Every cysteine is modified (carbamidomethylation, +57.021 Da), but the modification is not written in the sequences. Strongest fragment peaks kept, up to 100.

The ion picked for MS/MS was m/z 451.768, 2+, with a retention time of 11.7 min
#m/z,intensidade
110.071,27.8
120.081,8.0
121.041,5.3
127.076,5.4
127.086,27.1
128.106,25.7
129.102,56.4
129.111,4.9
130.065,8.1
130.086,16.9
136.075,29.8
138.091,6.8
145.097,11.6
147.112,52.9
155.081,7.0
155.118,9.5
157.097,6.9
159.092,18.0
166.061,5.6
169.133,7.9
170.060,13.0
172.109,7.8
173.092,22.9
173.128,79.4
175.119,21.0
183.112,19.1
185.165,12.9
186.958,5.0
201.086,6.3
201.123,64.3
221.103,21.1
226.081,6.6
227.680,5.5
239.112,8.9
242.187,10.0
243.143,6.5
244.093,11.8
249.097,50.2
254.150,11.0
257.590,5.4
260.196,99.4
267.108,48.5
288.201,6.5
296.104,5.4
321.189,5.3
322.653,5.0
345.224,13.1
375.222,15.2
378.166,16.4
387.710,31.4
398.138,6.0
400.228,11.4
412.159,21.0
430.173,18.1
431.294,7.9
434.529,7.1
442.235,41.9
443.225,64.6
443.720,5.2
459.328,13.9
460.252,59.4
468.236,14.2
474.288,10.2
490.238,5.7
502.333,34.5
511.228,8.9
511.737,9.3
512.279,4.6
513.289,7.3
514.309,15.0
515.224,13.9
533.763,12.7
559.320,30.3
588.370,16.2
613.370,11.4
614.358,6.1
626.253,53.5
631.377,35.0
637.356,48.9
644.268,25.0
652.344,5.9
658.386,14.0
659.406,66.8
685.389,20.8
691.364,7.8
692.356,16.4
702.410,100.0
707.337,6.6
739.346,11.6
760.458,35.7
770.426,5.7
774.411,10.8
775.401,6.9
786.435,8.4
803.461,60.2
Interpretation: VTAEAK[Carbamyl]IK
Match confidence: 90%
Also possible: none close
PTMs: carbamylation on K6
Calculated mass: 901.5233 Da
Bonds covered: 7 of 7
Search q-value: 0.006
Residues whose order the peaks leave open: none
Peaks accounted for: {"y1-H2O+": 129.102, "y1-NH3+": 130.086, "y1+": 147.112, "a2+": 173.128, "b2-H2O+": 183.112, "b2+": 201.123, "y2-H2O+": 242.187, "b3-H2O+": 254.150, "y2+": 260.196, "y3+": 431.294, "internal AEAK[Carbamyl]": 443.225, "y4+": 502.333, "y5-H2O+": 613.370, "y5+": 631.377, "y6-NH3+": 685.389, "y6+": 702.410, "y7-NH3+": 786.435, "y7+": 803.461}

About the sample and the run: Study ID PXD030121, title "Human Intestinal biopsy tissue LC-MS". Organism: Homo sapiens. Experimental condition: material: colon biopsy tissue; clinical group: severe ulcerative colitis; treatment: none (no infliximab history). The peptides result from digestion with trypsin. How were the spectra acquired? On Orbitrap Exploris 480, using HCD.